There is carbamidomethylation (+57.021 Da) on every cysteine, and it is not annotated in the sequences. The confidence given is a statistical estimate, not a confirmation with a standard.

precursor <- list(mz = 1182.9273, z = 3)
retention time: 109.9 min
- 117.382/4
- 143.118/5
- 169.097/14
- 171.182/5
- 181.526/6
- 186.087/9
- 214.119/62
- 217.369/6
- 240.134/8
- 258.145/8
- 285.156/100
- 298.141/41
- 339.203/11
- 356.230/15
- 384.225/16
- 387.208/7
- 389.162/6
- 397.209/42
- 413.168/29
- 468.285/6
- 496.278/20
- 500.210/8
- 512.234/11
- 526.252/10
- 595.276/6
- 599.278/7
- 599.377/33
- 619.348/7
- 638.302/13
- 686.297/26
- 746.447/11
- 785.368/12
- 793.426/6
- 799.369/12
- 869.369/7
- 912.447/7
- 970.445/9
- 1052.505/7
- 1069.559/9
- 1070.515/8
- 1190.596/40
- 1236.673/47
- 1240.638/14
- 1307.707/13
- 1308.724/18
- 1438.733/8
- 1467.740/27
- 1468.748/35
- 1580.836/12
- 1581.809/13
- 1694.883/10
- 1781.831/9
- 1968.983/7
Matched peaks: 599.377 = y5, 746.447 = y6 +F, 1236.673 = y11, 1307.707 = y12 +A, 1467.740 = y13 +C, 1580.836 = y14 +I, 214.119 = b2 +VN, 285.156 = b3 +A, 384.225 = b4 +V, 970.445 = b10, 258.145 = y2-18, 356.230 = a4, 240.134 = internal APA, 298.141 = internal PAE, 387.208 = internal LCL, 397.209 = internal PAEV, 413.168 = internal DPAE, 496.278 = internal PAEVV, 526.252 = internal PEADL, 638.302 = internal PANAHF, 1468.748 = y13 M+1
Peptide matches:
* VNAVSSDPAEVVPEADLCLICAPANAHFPLLEK (0.90)
PTMs: only the fixed ones | Theoretical neutral mass: 3545.7534 Da | Share of listed intensity explained: 63% | Bonds covered: 10 of 32 | From protein: NAD/NADP octopine/nopaline dehydrogenase, alpha-helical domain-containing protein (TGME49_290200, A0A125YGZ5) | Residues: 80-112 | Order not fixed by the main ion series: V1-N2, S5-E10, V11-L19, P23-H27, P29-K33

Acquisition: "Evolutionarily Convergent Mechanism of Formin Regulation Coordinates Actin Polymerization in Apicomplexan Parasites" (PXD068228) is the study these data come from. Organism(s): Toxoplasma gondii ME49. The sample: strain: ME49; extract: in-gel tryptic digest. The enzyme used for digestion was trypsin. Note that the instrument was Orbitrap Eclipse.